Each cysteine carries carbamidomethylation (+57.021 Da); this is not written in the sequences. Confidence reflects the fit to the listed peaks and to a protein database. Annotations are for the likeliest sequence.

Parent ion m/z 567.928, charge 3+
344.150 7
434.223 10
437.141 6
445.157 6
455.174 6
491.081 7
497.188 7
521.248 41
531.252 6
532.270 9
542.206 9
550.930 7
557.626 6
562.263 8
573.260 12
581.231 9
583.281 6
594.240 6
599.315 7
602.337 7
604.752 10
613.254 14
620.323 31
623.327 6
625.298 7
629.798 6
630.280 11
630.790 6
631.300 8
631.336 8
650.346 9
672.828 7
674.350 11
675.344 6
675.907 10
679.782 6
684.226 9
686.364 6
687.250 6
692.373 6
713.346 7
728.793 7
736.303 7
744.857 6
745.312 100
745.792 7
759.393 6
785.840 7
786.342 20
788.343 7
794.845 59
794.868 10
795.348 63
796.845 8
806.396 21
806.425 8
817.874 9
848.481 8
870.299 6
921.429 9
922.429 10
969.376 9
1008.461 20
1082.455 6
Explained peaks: 434.223: y3 +CVR, 521.248: y4 +S, 620.323: y5 +V, 806.396: y6 +W, 921.429: y7 +D, 1008.461: y8 +S, 573.260: y9^2 +H, 630.280: y10^2 +N, 745.312: y12^2 +DD, 794.845: y13^2 +V, 1082.455: b9, 736.303: y12-H2O^2, 785.840: y13-H2O^2, 786.342: y13-NH3^2, 795.348: y13^2 iso1, 922.429: y7 iso1
ID: IVDDNHSDWVSCVR
Estimated confidence: confident
Calculated mass: 1700.7577 Da; Backbone bonds with an ion: 10 of 13; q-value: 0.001; Precursor neutral mass: 1700.762 Da; Residues whose order the peaks leave open: C12-R14

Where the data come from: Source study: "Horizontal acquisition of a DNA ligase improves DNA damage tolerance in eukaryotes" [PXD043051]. The sample analysed here came from Adineta vaga. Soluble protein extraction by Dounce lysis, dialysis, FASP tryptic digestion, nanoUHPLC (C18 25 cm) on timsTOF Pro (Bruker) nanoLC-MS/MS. Recorded for this sample: material: whole animal soluble protein extract. Proteins were cut into peptides with trypsin. Instrument of acquisition: timsTOF Pro.